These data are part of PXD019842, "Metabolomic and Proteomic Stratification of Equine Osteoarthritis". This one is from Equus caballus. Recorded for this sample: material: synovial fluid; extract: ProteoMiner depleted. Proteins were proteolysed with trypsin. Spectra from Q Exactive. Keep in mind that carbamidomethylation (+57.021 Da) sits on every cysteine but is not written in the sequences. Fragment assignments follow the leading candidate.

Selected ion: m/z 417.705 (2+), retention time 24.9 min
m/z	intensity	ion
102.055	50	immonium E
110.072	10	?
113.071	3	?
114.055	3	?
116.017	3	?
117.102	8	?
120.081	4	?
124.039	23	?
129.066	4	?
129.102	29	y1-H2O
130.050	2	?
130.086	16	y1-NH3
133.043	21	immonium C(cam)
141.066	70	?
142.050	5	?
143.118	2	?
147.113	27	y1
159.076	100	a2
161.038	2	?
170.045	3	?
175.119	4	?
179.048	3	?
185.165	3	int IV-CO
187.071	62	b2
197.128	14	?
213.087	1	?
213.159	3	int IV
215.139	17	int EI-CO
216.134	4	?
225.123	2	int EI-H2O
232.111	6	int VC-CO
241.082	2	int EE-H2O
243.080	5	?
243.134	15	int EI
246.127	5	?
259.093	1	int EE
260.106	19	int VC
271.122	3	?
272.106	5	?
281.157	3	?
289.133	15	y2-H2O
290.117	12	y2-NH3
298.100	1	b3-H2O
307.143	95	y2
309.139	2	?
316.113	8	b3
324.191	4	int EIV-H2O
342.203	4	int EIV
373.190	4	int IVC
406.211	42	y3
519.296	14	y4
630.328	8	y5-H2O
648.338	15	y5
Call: GEEIVCK [99%]
Molecular formula: C34H59N9O13S | Monoisotopic mass: 833.3953 Da | Share of listed intensity explained: 76% | Backbone bonds with an ion: 5 of 6 | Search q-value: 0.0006 | Precursor neutral mass: 833.395 Da